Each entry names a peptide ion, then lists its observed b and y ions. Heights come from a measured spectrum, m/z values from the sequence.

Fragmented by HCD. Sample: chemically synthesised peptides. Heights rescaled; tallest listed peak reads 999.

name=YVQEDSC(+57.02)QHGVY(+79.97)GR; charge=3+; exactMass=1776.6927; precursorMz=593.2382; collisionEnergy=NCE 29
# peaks
232.140  250 "y(2)"
263.139  500 "b(2)"
384.663  90 "y(6)++"
391.198  90 "b(3)"
475.170  210 "y(3)"
528.708  320 "y(8)++"
572.224  809 "y(9)++"
629.737  999 "y(10)++"
631.260  839 "y(5)"
694.258  979 "y(11)++"
758.288  699 "y(12)++"
768.319  300 "y(6)"
807.822  509 "y(13)++"

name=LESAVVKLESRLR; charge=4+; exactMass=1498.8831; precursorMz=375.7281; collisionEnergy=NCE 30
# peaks
175.119  190 "y(1)"
243.134  70 "b(2)"
266.172  250 "y(4)++"
288.203  50 "y(2)"
330.693  40 "y(5)++"
334.214  20 "y(8)+++"
367.236  110 "y(9)+++"
387.235  230 "y(6)++"
390.915  100 "y(10)+++"
419.926  120 "y(11)+++"
451.283  709 "y(7)++"
462.940  20 "y(12)+++"
500.817  999 "y(8)++"
531.336  30 "y(4)"
550.351  490 "y(9)++"
585.870  290 "y(10)++"
629.385  160 "y(11)++"
660.379  30 "y(5)"
727.435  10 "b(7)"
773.463  30 "y(6)"
901.558  10 "y(7)"

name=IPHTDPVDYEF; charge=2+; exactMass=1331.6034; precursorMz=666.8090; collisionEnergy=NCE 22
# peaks
166.086  829 "y(1)"
295.129  270 "y(2)"
348.203  30 "b(3)"
438.217  240 "b(8)++"
449.251  20 "b(4)"
458.192  130 "y(3)"
519.748  360 "b(9)++"
564.278  200 "b(5)"
573.219  50 "y(4)"
584.269  749 "b(10)++"
661.330  20 "b(6)"
760.399  480 "b(7)"
769.340  70 "y(6)"
875.426  999 "b(8)"
1038.489  969 "b(9)"
1167.532  879 "b(10)"

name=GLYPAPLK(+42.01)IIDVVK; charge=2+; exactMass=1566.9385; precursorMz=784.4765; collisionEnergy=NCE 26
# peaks
147.113  20 "y(1)"
171.113  30 "b(2)"
246.181  20 "y(2)"
334.176  80 "b(3)"
345.250  20 "y(3)"
431.229  30 "b(4)"
460.277  20 "y(4)"
502.266  30 "b(5)"
533.847  460 "y(9)++"
569.366  40 "y(10)++"
573.361  20 "y(5)"
617.892  999 "y(11)++"
686.445  30 "y(6)"
699.424  350 "y(12)++"
856.550  20 "y(7)"
969.634  10 "y(8)"
1066.687  230 "y(9)"
1137.724  50 "y(10)"
1234.777  300 "y(11)"

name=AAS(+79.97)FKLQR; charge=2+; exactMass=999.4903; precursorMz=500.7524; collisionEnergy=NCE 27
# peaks
143.081  140 "b(2)"
175.119  220 "y(1)"
272.682  40 "y(4)++"
303.178  160 "y(2)"
310.080  120 "b(3)"
346.216  330 "y(5)++"
416.262  999 "y(3)"
429.715  260 "y(6)++"
465.234  40 "y(7)++"
544.357  350 "y(4)"
585.243  10 "b(5)"
691.425  759 "y(5)"
826.386  20 "b(7)"
858.423  50 "y(6)"

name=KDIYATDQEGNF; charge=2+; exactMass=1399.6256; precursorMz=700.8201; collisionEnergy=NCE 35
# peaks
166.086  999 "y(1)"
244.129  769 "b(2)"
280.129  420 "y(2)"
337.151  80 "y(3)"
346.684  40 "b(6)++"
357.213  839 "b(3)"
404.198  30 "b(7)++"
466.193  50 "y(4)"
468.227  70 "b(8)++"
520.277  699 "b(4)"
532.748  50 "b(9)++"
591.314  919 "b(5)"
594.252  40 "y(5)"
692.361  519 "b(6)"
807.388  629 "b(7)"
810.326  30 "y(7)"
935.447  440 "b(8)"
1064.490  170 "b(9)"
1121.511  170 "b(10)"
1235.554  60 "b(11)"